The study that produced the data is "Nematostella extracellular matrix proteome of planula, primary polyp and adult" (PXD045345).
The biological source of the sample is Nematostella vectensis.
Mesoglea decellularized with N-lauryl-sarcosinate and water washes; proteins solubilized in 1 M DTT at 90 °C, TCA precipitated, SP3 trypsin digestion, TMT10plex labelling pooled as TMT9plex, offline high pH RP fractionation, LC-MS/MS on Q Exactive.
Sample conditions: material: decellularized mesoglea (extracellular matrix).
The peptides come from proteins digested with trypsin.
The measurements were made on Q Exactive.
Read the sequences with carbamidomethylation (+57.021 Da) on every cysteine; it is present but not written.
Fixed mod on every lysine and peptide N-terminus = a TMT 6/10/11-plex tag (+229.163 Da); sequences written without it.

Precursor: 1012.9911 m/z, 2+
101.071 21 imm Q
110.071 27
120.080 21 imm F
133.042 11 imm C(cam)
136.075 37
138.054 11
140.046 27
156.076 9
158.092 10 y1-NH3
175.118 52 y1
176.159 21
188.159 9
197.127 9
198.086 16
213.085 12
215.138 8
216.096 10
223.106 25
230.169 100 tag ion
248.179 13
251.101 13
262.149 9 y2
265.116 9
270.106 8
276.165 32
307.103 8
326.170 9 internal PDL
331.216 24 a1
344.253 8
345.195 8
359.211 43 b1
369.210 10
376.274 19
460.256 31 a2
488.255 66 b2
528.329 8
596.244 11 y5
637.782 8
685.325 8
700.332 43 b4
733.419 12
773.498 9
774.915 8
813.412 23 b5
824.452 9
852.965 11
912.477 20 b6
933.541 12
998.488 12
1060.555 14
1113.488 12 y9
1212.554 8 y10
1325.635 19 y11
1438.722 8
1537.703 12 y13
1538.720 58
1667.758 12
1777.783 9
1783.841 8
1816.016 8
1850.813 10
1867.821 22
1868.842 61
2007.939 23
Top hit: EEPDLVFLQECSSSR
Match confidence: high
Modifications: only the fixed ones | Intensity explained: 44% | From protein: Endonuclease/exonuclease/phosphatase domain-containing protein (NEMVEDRAFT_v1g238998, A7RKV9) | Order taken from the database: P3-D4, F7-E10, C11-S13